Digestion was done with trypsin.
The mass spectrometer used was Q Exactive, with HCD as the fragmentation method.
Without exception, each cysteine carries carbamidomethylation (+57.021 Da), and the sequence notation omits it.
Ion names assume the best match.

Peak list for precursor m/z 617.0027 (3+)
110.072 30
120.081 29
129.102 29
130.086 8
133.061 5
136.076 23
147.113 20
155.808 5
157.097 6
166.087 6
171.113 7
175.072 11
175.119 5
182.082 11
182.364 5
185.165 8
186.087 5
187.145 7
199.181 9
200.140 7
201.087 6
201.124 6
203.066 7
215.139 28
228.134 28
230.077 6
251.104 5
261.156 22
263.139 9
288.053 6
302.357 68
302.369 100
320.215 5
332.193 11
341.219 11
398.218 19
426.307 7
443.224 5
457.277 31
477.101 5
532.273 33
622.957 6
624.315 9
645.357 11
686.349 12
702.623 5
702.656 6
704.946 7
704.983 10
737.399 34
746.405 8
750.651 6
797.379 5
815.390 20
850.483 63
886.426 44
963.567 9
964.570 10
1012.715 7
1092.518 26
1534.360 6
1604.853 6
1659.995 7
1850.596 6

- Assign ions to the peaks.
  y(1) +K (147.113) | y(4) +PVN (457.277) | y(6) +DN (686.349) | y(7) +E (815.390) | y(8) +A (886.426) | b(3) +FLH (398.218) | b(5) +PE (624.315) | b(6) +I (737.399) | b(7) +L (850.483) | b(8) +I (963.567) | y(1)-H2O (129.102) | y(1)-NH3 (130.086) | y(7)-H2O (797.379) | imm H (110.072) | imm F (120.081) | b(8) M+1 (964.570)

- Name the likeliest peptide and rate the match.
  FLHPEILIAEDNPVNK, probability 0.99

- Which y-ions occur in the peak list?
  y1, y4, y6, y7 and y8.

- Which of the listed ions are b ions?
  b3, b5, b6, b7 and b8.

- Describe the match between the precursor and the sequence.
  From the calculated m/z, 617.0000, an error of +4.4 ppm follows.

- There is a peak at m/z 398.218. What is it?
  m/z 398.218 is assigned as b(3), that is, the first 3 residues (FLH), charge 1+.